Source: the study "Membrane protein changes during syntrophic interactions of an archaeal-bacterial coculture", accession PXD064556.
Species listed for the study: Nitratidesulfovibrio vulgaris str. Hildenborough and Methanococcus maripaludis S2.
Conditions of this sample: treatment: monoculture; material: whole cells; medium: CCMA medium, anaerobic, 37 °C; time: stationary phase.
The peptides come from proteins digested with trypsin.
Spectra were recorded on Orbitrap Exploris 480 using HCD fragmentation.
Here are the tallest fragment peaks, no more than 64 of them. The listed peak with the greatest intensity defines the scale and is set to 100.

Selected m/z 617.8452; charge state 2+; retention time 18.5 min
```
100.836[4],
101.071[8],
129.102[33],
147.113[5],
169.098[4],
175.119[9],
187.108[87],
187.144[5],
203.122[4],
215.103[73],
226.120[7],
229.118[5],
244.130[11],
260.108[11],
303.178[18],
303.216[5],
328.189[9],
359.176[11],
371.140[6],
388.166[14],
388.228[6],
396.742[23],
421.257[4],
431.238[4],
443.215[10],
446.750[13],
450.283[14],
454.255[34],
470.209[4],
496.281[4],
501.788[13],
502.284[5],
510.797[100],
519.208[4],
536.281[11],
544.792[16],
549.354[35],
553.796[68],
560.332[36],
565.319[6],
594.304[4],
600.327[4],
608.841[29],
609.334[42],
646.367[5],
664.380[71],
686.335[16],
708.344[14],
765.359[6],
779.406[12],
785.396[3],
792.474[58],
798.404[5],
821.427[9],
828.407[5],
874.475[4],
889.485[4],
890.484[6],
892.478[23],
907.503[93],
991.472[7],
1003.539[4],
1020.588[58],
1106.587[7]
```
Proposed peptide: DVLDKDVFRK
Probability: 0.99
PTMs: none; Formula: C55H91N15O17; Calculated monoisotopic mass: 1233.6717 Da; Mass error: +3.3 ppm; Backbone bonds with an ion: 9 of 9; Protein: Phosphoribosylaminoimidazole-succinocarboxamide synthase (purC, Q6LZT3); Residues: 217-226
Ions assigned: y8++ = 510.797 | y7 = 907.503 | a2 = 187.108 | b2 = 215.103 | y5 = 664.380 | y6 = 792.474 | y8 = 1020.588 | precursor-NH3++ = 609.334 | y9++ = 560.332 | y4 = 549.354 | y7++ = 454.255 | y1-H2O = 129.102 | precursor-H2O++ = 608.841 | y6++ = 396.742 | b6 = 686.335 | b9++ = 544.792 | y3 = 450.283 | y8-H2O++ = 501.788 | b9-NH3++ = 536.281 | DK internal = 244.130 | b4 = 443.215 | b3 = 328.189 | y6-NH3++ = 388.228 | y8-NH3++ = 502.284 | y2 = 303.216 | y1 = 147.113 | LD internal = 229.118 | y5-H2O = 646.367 | y7-H2O = 889.485
Probable co-eluting peptide: LTQALNYAAGGR, charge 2, m/z 617.83; its peaks: y1 = 175.119 | y5 = 431.238 | y6 = 594.304 | y7 = 708.344 | y8 = 821.427